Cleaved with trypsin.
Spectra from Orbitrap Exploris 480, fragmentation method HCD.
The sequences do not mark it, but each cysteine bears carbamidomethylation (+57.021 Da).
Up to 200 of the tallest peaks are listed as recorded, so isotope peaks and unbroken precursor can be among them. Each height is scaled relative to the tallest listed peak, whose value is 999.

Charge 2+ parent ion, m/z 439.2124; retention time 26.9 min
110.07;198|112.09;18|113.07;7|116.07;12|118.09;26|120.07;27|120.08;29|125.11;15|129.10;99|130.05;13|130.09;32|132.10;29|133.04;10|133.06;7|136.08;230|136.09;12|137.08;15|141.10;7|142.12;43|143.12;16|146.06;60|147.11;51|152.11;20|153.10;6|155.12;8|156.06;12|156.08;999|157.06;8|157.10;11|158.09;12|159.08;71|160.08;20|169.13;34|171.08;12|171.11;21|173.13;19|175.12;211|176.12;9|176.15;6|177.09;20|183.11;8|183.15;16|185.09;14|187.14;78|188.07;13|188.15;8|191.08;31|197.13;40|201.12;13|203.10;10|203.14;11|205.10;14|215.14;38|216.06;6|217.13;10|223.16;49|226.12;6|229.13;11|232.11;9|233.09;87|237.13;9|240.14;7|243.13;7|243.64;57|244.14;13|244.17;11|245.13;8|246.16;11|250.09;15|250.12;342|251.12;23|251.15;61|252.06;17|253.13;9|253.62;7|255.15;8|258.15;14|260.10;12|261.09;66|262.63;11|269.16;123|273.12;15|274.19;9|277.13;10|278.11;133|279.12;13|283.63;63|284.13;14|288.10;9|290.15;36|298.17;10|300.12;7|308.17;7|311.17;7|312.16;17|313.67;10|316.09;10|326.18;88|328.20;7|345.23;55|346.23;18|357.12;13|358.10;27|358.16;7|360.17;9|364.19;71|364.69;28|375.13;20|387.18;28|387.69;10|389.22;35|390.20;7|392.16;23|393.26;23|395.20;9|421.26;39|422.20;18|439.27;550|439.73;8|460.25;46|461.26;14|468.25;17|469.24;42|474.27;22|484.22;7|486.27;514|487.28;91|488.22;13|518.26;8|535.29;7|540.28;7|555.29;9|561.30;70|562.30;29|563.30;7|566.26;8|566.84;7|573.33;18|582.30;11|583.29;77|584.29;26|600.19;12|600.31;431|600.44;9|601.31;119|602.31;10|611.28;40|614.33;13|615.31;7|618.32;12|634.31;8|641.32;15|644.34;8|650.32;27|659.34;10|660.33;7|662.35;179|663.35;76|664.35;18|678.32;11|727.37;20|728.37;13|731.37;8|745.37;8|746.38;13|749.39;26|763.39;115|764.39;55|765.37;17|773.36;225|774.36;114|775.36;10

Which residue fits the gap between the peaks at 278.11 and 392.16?
Taking the difference yields 114.05, in agreement with asparagine (N), residue mass 114.04.

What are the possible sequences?
#1 NYNPVDR, 0.98

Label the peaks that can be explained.
112.09: imm. R-NH3, 136.08: imm. Y, 137.08: imm. Y isotope, 158.09: y1-NH3, 175.12: y1, 176.12: y1 isotope, 243.64: y4^2, 250.12: a2, 251.12: a2 isotope, 260.10: b2-H2O, 261.09: b2-NH3, 273.12: y2-NH3, 278.11: b2, 279.12: b2 isotope, 290.15: y2, 311.17: int(NPV), 312.16: int(PVD), 375.13: b3-NH3, 389.22: y3, 392.16: b3, 468.25: y4-H2O, 469.24: y4-NH3, 486.27: y4, 487.28: y4 isotope, 582.30: y5-H2O, 583.29: y5-NH3, 600.31: y5, 601.31: y5 isotope

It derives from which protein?
Olfactomedin (si:ch211-194m7.4, A0A8M1RRZ8), residues 426 to 432 (shared; other genes: 1).